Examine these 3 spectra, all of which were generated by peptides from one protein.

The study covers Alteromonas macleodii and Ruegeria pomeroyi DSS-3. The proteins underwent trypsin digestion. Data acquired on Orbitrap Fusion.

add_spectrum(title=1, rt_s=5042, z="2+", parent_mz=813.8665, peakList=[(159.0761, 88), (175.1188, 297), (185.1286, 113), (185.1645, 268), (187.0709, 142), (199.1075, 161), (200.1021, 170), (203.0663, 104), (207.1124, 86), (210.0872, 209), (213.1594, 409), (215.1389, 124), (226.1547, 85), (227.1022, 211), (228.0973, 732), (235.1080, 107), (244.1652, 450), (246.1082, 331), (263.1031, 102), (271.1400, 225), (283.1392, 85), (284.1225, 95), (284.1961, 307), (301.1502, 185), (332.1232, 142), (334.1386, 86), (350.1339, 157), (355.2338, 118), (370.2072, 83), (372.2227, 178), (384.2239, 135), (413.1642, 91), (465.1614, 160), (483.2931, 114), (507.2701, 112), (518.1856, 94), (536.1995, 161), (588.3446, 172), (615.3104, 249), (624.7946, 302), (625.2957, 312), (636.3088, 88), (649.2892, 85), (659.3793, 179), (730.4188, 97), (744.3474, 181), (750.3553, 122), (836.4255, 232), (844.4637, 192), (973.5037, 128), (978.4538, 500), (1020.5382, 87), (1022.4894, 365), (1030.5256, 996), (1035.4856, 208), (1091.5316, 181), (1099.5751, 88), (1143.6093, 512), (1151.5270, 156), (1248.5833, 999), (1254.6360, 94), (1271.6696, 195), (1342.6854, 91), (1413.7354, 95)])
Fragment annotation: {"203.07": "b2+", "226.15": "y2-H2O+", "244.17": "y2+", "332.12": "b3-H2O+", "350.13": "b3+", "372.22": "y4+", "465.16": "b4+", "518.19": "b5-H2O+", "536.20": "b5+", "615.31": "y7+", "649.29": "b6+", "744.35": "y8+", "978.45": "y10+", "1091.53": "y11+"}
Peptide candidates:
- DSFDALYAEGGEGAPK (99%)
Likely also present: ASSMPEGESLENFAR, charge 2, m/z 812.87; its peaks: b2+ 159.08, y1+ 175.12, b3+ 246.11, y4+ 507.27, y5+ 636.31, y7+ 836.43, y9+ 1022.49, y10+ 1151.53, y11+ 1248.58

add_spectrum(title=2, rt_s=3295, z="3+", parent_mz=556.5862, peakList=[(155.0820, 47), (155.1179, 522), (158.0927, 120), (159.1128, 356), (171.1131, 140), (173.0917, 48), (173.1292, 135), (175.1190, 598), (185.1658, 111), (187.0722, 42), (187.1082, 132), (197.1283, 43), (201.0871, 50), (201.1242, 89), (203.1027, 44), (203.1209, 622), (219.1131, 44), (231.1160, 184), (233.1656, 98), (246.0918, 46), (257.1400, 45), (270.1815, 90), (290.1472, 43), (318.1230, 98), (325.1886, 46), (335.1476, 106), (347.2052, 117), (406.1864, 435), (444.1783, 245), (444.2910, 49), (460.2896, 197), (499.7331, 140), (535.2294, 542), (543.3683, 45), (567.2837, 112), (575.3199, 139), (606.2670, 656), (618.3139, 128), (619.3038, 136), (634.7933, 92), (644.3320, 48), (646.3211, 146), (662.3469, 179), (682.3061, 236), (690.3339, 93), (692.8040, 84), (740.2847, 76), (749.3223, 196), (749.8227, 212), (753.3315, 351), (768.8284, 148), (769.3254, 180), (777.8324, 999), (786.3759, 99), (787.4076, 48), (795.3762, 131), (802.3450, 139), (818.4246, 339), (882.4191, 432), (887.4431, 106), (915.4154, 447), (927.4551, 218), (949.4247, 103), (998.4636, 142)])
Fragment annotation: {"158.09": "y1-NH3+", "171.11": "b2+", "173.09": "internal AE-CO", "175.12": "y1+", "201.09": "internal AE", "219.11": "internal FA", "318.12": "y2-NH3+", "335.15": "y2+", "406.19": "y3+", "535.23": "y4+", "606.27": "y5+", "634.79": "y10++", "749.32": "y12++", "749.82": "y12++ isotope", "753.33": "y6+", "768.83": "y13-H2O++", "769.33": "y13-NH3++", "777.83": "y13++", "786.38": "b7+", "915.42": "b8+"}
Peptide candidates:
- IGNDRETEFAEAC[Carbamidomethyl]R (99%)

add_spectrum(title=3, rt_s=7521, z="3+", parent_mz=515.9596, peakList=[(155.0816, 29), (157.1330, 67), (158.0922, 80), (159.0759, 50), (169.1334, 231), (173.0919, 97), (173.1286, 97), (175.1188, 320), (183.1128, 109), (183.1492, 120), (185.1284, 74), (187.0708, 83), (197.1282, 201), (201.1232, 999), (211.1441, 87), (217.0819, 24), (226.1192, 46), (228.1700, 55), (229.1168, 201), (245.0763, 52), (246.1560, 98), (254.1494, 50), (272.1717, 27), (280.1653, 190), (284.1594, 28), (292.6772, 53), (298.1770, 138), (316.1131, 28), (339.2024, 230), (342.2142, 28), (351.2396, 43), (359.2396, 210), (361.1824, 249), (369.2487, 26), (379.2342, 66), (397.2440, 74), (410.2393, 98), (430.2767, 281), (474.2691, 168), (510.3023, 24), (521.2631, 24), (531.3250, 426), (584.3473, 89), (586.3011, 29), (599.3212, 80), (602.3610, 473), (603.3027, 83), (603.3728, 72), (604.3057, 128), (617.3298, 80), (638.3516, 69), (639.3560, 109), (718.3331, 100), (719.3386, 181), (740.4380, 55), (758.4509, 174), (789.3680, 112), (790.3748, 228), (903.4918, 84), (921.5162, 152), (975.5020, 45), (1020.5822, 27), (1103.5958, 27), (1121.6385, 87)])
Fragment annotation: {"155.08": "internal AT-H2O", "157.13": "internal AL-CO", "158.09": "y1-NH3+", "169.13": "internal PV-CO", "173.09": "internal AT", "175.12": "y1+", "183.15": "internal LP-CO", "185.13": "internal AL", "197.13": "internal PV", "201.12": "a2+", "211.14": "internal LP", "229.12": "b2+", "246.16": "y2+", "292.68": "y6-H2O++", "298.18": "a3+", "342.21": "y3-NH3+", "359.24": "y3+", "397.24": "internal PVTV", "430.28": "y4+", "531.33": "y5+", "584.35": "y6-H2O+", "602.36": "y6+", "617.33": "internal PVTVYG", "740.44": "y8-H2O+", "758.45": "y8+", "921.52": "y9+", "1020.58": "y10+", "1121.64": "y11+"}
Peptide candidates:
- DLPVTVYGVATALAR (99%)

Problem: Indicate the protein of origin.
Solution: Chitooligosaccharide deacetylase (SPO0872, Q5LV30, Ruegeria pomeroyi).

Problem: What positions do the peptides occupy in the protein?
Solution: DLPVTVYGVATALAR (93-107), DSFDALYAEGGEGAPK (234-249), IGNDRETEFAEACR (442-455).

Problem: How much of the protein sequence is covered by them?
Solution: They cover 10% of the protein, 45 of its 471 residues.